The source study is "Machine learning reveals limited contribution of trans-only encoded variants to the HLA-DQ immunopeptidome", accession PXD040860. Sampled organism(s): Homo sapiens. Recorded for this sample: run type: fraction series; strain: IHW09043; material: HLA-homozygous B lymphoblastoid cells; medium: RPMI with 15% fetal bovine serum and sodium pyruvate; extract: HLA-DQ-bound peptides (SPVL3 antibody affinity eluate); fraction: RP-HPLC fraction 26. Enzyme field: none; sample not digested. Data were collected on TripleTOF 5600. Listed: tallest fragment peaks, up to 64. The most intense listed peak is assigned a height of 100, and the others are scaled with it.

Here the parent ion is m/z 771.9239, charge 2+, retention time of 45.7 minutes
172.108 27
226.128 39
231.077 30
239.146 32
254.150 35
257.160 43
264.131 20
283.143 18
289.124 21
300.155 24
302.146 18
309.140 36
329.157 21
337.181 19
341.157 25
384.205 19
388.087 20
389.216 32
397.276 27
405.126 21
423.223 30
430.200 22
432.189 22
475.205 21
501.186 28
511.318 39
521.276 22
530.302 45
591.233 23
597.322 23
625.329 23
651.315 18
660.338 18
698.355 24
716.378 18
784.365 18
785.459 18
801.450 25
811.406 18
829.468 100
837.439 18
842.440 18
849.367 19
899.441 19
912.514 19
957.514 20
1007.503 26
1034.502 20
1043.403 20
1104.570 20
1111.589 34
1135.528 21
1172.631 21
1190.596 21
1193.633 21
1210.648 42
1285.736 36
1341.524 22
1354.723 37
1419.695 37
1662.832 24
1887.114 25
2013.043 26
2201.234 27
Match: WPGVYLLPGQVSGVA, probable
PTMs: none | Chemical formula: C74H111N17O19 | Calculated monoisotopic mass: 1541.8242 Da | Mass error: +5.9 ppm | Intensity explained: 18% | Bond coverage: 6 of 14 | Protein: Peptidyl-glycine alpha-amidating monooxygenase (PAM, P19021) | Position in protein: 504-518 | Species: Homo sapiens | Neutral mass: 1541.833 Da
Annotation: b3 = 341.157; b6-H2O = 698.355; b6 = 716.378; b7 = 829.468; b10 = 1111.589; b11-NH3 = 1193.633; b11 = 1210.648; b13 = 1354.723